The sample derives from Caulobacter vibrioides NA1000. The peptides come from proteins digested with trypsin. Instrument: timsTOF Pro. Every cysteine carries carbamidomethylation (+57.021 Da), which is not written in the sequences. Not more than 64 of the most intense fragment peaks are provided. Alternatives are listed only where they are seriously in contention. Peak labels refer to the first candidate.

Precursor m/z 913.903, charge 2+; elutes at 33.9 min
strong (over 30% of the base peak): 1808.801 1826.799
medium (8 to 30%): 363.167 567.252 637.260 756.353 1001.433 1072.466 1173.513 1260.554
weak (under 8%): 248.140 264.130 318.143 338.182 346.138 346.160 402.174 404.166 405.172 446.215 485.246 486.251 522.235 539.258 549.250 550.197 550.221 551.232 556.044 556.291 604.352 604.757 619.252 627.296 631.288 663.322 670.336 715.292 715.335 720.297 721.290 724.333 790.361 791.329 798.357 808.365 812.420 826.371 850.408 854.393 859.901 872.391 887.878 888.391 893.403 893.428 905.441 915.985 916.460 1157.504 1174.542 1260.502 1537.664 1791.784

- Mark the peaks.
  y2 +YR at 338.182, y3 +F at 485.246, y4 +A at 556.291, y5 +N at 670.336, y7 +DS at 872.391, y8 +E at 1001.433, y9 +A at 1072.466, y10 +T at 1173.513, y11 +S at 1260.554, b3 +QYA at 363.167, b5 +GF at 567.252, b8 +STA at 826.371, y4-NH3 at 539.258, y7-H2O at 854.393, b3-NH3 at 346.138, b4-H2O at 402.174, b5-H2O at 549.250, b5-NH3 at 550.221, b6-NH3 at 637.260, b8-H2O at 808.365, a2 at 264.130, parent at 1826.799

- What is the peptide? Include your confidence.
  QYAGFSTAEDSNAFYR
Reliability: very high
Next best: none

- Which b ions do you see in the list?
  b3, b5 and b8.

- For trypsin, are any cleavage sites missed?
  Missed cleavages: none.

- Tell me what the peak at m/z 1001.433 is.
  It is y8 at m/z 1001.433: the last 8 residues (EDSNAFYR), charge 1+.